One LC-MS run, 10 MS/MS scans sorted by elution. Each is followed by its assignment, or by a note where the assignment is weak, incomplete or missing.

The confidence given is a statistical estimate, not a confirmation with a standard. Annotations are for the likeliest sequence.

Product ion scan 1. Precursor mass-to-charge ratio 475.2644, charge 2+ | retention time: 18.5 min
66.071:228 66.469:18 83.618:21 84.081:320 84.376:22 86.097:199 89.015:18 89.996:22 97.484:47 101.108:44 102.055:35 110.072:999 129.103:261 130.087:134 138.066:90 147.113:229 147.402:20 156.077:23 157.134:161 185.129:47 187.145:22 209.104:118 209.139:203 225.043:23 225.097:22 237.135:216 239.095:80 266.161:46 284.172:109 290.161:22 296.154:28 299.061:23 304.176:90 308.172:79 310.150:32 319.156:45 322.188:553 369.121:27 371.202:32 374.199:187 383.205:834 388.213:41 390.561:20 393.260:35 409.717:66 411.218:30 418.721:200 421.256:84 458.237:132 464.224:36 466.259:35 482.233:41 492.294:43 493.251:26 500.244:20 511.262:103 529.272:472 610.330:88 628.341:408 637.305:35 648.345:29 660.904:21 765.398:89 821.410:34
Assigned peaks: y1 +K 147.113, y2 +H 284.172, y3 +S 371.202, y4 +S 458.237, y5 +A 529.272, y6 +V 628.341, y7 +H 765.398, y7++ 383.205, y8++ +A 418.721, b2 +LA 185.129, b3 +H 322.188, b4 +V 421.256, b5 +A 492.294, y1-H2O 129.103, y1-NH3 130.087, y2-H2O 266.161, y5-H2O 511.262, y6-H2O 610.330, y7-H2O++ 374.199, y8-H2O++ 409.717, b3-H2O 304.176, b7-H2O 648.345, a2 157.134, a4 393.260, parent-H2O++ 466.259, internal-AH 209.104, internal-HV-CO 209.139, internal-SH 225.097, internal-HV 237.135, internal-AHV 308.172, imm(K-NH3) 84.081, imm(L/I) 86.097, imm(K) 101.108, imm(H) 110.072
Suggested sequence: LAHVASSHK
Confidence in the match: high
Runners-up: n/a
Modifications: none | Chemical formula: C41H68N14O12 | Theoretical neutral mass: 948.5141 Da | Matched intensity: 85% | Bond coverage: 8 of 8 | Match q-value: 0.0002 | Specificity: one end was not made by the enzyme | Order not fixed by the main ion series: none

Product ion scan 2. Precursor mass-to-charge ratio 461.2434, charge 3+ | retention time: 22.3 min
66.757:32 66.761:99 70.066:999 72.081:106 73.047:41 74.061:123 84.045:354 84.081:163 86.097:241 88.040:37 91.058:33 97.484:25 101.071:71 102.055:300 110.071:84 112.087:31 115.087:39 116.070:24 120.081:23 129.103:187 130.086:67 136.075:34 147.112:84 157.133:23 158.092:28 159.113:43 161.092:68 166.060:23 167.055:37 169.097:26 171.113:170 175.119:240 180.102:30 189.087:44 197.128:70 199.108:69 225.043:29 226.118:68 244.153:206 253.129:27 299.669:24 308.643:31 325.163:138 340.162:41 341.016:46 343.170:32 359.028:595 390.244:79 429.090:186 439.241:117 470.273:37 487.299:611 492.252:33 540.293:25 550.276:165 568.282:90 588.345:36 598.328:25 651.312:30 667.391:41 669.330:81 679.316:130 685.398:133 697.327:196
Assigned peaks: y1 +R 175.119, y4 +P(+15.99)AK 487.299, y4++ 244.153, y5 +T 588.345, y6 +P 685.398, y10++ 598.328, b3 +EGR 343.170, b5 +PQ 568.282, b6 +E 697.327, y1-NH3 158.092, y4-NH3 470.273, y6-H2O 667.391, b3-H2O 325.163, b5-H2O 550.276, b6-H2O 679.316, b6-H2O++ 340.162, a1 102.055, a6 669.330, internal-PT-CO 171.113, internal-PT 199.108, internal-PQ 226.118, internal-GRPQ 439.241, imm(P) 70.066, imm(T) 74.061, imm(E-H2O) 84.045, imm(K-NH3) 84.081, imm(Q) 101.071, imm(R-NH3) 112.087
Suggested sequence: EGRPQEPTP(+15.99)AKR
Confidence in the match: very low
Runners-up: n/a

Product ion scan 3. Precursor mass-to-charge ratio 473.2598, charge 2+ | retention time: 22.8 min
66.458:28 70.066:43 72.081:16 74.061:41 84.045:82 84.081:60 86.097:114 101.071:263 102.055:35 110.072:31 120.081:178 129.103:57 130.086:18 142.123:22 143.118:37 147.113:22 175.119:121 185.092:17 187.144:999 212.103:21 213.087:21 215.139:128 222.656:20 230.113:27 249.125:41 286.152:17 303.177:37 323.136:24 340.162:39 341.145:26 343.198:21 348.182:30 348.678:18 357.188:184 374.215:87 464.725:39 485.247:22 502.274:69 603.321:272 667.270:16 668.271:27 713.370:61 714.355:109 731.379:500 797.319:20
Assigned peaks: y1 +R 175.119, y2 +Q 303.177, y3 +A 374.215, y4 +Q 502.274, y5 +T 603.321, y6 +Q 731.379, b2 +TI 215.139, b3 +Q 343.198, y2-NH3 286.152, y3-NH3 357.188, y4-NH3 485.247, y6-H2O 713.370, y6-NH3 714.355, a1 74.061, a2 187.144, internal-QT-H2O 212.103, internal-QT 230.113, imm(Q-NH3) 84.045, imm(L/I) 86.097, imm(Q) 101.071
Suggested sequence: TIQTQAQR
Confidence in the match: high
Runners-up: n/a
Modifications: none | Chemical formula: C38H68N14O14 | Theoretical neutral mass: 944.5039 Da | Matched intensity: 78% | Bond coverage: 6 of 7 | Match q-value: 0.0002 | Specificity: one end was not made by the enzyme | Order not fixed by the main ion series: T1-I2

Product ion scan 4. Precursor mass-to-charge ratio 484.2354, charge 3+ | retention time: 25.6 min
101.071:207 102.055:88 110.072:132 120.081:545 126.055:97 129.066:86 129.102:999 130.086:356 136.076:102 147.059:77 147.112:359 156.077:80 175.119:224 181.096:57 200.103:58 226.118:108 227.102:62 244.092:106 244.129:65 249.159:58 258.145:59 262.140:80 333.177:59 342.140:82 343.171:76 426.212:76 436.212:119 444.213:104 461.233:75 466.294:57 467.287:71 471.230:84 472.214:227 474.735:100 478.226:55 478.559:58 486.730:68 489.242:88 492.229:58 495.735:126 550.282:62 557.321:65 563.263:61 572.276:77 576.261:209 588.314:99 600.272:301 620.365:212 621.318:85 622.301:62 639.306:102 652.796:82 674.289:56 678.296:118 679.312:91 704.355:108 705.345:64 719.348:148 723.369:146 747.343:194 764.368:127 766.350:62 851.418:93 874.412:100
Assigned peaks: y1 +K 147.112, y2 +D 262.140, y3 +A 333.177, y4 +Q 461.233, y5 +D 576.261, y6 +K 704.355, y7 +F 851.418, y7++ 426.212, b3 +RN(+0.98)A 343.171, b4 +E 472.214, b5 +Q 600.272, b6 +F 747.343, b8++ +KD 495.735, b11++ +QAD 652.796, y1-H2O 129.102, y1-NH3 130.086, y2-H2O 244.129, y4-NH3 444.213, b8-H2O++ 486.730, a5 572.276, a6 719.348, parent-H2O+++ 478.226, parent-NH3+++ 478.559, imm(Q) 101.071, imm(E) 102.055, imm(F) 120.081
Suggested sequence: RN(+0.98)AEQFKDQADK
Confidence in the match: fairly high
Runners-up: n/a
Modifications: deamidation on N2 | Chemical formula: C60H95N19O23 | Theoretical neutral mass: 1449.6848 Da | Matched intensity: 58% | Bond coverage: 9 of 11 | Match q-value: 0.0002 | Order not fixed by the main ion series: R1-A3

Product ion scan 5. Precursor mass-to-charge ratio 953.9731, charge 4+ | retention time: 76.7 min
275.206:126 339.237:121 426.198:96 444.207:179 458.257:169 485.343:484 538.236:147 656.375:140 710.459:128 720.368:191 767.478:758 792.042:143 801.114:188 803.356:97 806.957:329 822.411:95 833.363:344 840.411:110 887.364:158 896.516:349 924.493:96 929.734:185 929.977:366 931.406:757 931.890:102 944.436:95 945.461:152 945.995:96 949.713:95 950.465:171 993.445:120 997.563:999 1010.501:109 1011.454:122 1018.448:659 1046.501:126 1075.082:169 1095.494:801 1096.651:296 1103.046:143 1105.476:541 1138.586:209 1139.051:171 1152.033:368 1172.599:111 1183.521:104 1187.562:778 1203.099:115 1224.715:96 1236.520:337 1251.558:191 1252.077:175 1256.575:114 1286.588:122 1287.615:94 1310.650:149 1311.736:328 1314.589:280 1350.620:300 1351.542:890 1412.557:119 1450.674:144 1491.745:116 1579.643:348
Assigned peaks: y2 +KK 275.206, y4 +PI 485.343, y7 +PGA 710.459, y8 +G 767.478, y9 +E 896.516, y10 +T 997.563, y11 +V 1096.651, y12 +Q 1224.715, y13 +S 1311.736, y13++ 656.375, y24+++ 801.114, b5 444.207, b14 1412.557, b16++ +PR 833.363, b20++ 1011.454, b22++ +PA 1095.494, b23++ +I 1152.033, b24++ +A 1187.562, b24+++ 792.042, b5-H2O 426.198, b14-H3PO4 1314.589, b22-H3PO4++ 1046.501, b23-H3PO4++ 1103.046, b24-H3PO4++ 1138.586, b26-NH3++ 1286.588, b27-NH3++ 1350.620, b29-NH3++ 1450.674, parent-NH3++++ 949.713, internal-PIK 339.237
Suggested sequence: SLDGAAAAESTDRS(+79.97)PRPTSAPAIAQSQVTEGPGAPIKK
Confidence in the match: low
Runners-up: SLDGAAAAES(+79.97)TDRSPRPTSAPAIAQSQVTEGPGAPIKK (very low); SLDGAAAAEST(+79.97)DRSPRPTSAPAIAQSQVTEGPGAPIKK (very low)
The fragments leave the site open.

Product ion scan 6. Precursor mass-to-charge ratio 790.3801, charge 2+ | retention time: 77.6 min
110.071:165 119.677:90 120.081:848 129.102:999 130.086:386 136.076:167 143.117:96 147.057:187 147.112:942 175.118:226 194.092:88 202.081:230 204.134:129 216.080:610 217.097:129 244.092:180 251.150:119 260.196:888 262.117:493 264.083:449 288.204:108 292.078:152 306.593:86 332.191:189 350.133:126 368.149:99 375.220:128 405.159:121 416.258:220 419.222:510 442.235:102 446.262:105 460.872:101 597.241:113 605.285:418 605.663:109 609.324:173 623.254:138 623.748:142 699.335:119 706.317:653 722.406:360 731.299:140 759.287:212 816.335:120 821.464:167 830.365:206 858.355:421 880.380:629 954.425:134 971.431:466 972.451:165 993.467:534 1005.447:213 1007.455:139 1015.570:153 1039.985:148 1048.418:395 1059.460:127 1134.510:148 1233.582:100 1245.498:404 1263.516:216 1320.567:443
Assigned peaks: y1 +K 147.112, y2 +I 260.196, y3 +D 375.220, y4 +A 446.262, y5 +Y 609.324, y6 +L 722.406, y7 +V 821.464, y9 +GH 1015.570, b2 +FN 262.117, b6 759.287, b7 +V 858.355, b8 +L 971.431, b9 +Y 1134.510, b11 +AD 1320.567, y1-H2O 129.102, y1-NH3 130.086, b8-NH3 954.425, a7 830.365, internal-YAD 350.133, imm(H) 110.071, imm(F) 120.081, imm(Y) 136.076
Suggested sequence: FNE(+14.02)C(+57.02)GHVLYADIK
Confidence in the match: fairly high
Runners-up: n/a
Modifications: methylation on E3 and carbamidomethylation on C4 | Chemical formula: C71H106N18O21S | Theoretical neutral mass: 1578.7501 Da | Matched intensity: 47% | Bond coverage: 9 of 12 | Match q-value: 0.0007 | Order not fixed by the main ion series: F1-N2, E3-C4, G5-H6

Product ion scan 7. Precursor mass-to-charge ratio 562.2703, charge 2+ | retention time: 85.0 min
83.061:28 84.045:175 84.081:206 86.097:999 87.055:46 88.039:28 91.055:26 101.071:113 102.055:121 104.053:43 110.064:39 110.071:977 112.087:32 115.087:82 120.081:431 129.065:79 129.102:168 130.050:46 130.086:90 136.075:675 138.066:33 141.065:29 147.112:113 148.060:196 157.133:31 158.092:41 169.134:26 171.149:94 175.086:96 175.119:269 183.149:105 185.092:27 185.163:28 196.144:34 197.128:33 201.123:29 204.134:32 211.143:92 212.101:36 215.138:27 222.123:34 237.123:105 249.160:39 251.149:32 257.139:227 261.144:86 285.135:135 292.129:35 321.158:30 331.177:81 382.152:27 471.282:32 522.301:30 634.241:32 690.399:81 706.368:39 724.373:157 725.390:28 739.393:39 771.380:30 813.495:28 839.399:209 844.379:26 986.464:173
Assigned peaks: y1 +R 175.119, y4 +LYA 522.301, y5 +W(+15.99) 724.373, y6 +D 839.399, y7 +F 986.464, b2 +HF 285.135, y1-NH3 158.092, b3-H2O 382.152, a2 257.139, imm(L/I) 86.097, imm(D) 88.039, imm(H) 110.071, imm(R-NH3) 112.087, imm(F) 120.081, imm(Y) 136.075
Suggested sequence: HFDW(+15.99)LYAR
Confidence in the match: fairly high
Runners-up: n/a
Modifications: oxidation on W4 | Chemical formula: C54H70N14O13 | Theoretical neutral mass: 1122.5247 Da | Matched intensity: 59% | Bond coverage: 5 of 7 | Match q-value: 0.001 | Order not fixed by the main ion series: L5-A7

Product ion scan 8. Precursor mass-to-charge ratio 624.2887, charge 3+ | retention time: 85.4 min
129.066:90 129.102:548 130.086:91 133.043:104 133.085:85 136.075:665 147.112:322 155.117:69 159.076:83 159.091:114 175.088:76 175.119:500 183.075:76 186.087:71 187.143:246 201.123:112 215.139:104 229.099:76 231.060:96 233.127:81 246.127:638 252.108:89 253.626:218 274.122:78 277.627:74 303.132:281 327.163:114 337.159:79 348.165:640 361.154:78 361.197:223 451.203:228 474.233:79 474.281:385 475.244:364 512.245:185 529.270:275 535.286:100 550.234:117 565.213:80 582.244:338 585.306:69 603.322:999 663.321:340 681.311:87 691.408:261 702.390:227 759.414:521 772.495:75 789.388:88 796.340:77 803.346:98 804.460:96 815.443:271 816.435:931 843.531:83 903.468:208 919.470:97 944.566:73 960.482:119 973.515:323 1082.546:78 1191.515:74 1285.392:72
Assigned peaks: y1 +R 175.119, y2 +W 361.197, y3 +I 474.281, y4 +E 603.322, y5 +V 702.390, y6 +G 759.414, y7 +G 816.435, y8 +S 903.468, y9 +G 960.482, b3 +AQH 337.159, b4 +N 451.203, b5 +M 582.244, b6 +V 681.311, b7 +D 796.340, y4-H2O 585.306, b2-NH3 183.075, b5-NH3 565.213, imm(W) 159.091
Suggested sequence: AQHNMVDDGSGGVEIWR
Confidence in the match: high
Runners-up: n/a
Modifications: none | Chemical formula: C78H119N25O27S | Theoretical neutral mass: 1869.8428 Da | Matched intensity: 39% | Bond coverage: 14 of 16 | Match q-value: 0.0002 | Specificity: one end was not made by the enzyme | Order not fixed by the main ion series: A1-H3

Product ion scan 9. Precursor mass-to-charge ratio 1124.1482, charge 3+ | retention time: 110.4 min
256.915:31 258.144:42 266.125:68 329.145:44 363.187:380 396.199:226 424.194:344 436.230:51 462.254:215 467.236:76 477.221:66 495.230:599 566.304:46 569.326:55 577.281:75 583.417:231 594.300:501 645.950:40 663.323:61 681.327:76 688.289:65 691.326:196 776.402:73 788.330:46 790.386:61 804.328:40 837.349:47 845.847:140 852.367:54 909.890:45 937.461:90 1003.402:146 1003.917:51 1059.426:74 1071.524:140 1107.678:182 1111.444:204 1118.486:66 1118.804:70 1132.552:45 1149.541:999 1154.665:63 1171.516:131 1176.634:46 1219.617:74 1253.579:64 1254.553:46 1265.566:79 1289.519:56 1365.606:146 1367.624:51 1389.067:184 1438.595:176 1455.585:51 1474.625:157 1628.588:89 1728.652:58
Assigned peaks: y3 +SEK 363.187, y4 +V 462.254, y5 +D 577.281, y6 +N 691.326, y7 +V 790.386, y8 +F 937.461, y10 +PD 1149.541, y12 +TD 1365.606, y19++ 1059.426, y25++ 1389.067, y26++ +V 1438.595, b5 424.194, b6 +A 495.230, b7 +V 594.300, b8 +S 681.327, b13 1253.579, b15 +GG 1367.624, b17++ +AD(+21.98) 788.330, b18++ +D 845.847, b20++ +WE 1003.402, b22++ +TD 1111.444, y2-H2O 258.144, b6-H2O 477.221, b8-H2O 663.323, b9-H2O 776.402, a5 396.199, a6 467.236, a7 566.304, internal-AGH 266.125, internal-VND 329.145, internal-PDFVND 688.289
Suggested sequence: ASAGHAVSITQDDGGADDWETDPDFVNDVSEK with a sodium ion in place of a proton (+21.982 Da); the site is not settled
Confidence in the match: fairly high
Runners-up: n/a

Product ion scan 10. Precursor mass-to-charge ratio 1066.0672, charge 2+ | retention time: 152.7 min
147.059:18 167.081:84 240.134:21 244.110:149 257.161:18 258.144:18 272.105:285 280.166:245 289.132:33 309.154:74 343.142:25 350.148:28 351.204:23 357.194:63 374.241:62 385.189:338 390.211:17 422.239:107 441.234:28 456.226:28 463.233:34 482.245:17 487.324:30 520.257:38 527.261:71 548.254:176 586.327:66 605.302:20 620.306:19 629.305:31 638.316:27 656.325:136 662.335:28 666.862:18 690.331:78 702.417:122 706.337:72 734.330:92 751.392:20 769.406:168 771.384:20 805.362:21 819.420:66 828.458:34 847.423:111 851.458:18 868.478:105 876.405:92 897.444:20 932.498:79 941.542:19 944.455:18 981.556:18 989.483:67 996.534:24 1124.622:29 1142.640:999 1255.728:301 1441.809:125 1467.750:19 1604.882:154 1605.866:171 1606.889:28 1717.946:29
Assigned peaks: y3 +VQK 374.241, y4 +I 487.324, y6 +SQ 702.417, y8 +TE 932.498, y10 +PL 1142.640, y11 +L 1255.728, y12 +W 1441.809, y13 +Y 1604.882, y14 +I 1717.946, b3 +AAP 240.134, b5 +C(+71.04)I 527.261, b6 +Y 690.331, b7 +W 876.405, b8 +L 989.483, y2-H2O 257.161, y2-NH3 258.144, y10-H2O 1124.622, a6 662.335, internal-PC(+71.04)-CO 244.110, internal-PC(+71.04) 272.105, internal-APC(+71.04) 343.142, internal-YW 350.148, internal-PC(+71.04)I 385.189, internal-PLTE 441.234, internal-APC(+71.04)I 456.226, internal-IYW 463.233, internal-PC(+71.04)IY 548.254, internal-PLTESQ 656.325, internal-PC(+71.04)IYW 734.330, internal-PC(+71.04)IYWL 847.423
Suggested sequence: AAPC(+71.04)IYWLPLTESQIVQK
Confidence in the match: medium
Runners-up: n/a

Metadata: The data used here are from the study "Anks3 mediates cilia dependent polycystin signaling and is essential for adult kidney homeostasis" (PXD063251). The sample material stems from Mus musculus. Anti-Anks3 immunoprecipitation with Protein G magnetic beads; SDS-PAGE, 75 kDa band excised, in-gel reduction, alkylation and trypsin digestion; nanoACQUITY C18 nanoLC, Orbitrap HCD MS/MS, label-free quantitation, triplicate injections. Sample conditions: strain: Pkd1 flox/flox; Pax8rtTA; TetOCre; material: primary kidney cell culture; extract: anti-Anks3 immunoprecipitate, 75 kDa gel band. Protein digestion was performed with trypsin. Data were collected on Q Exactive Plus.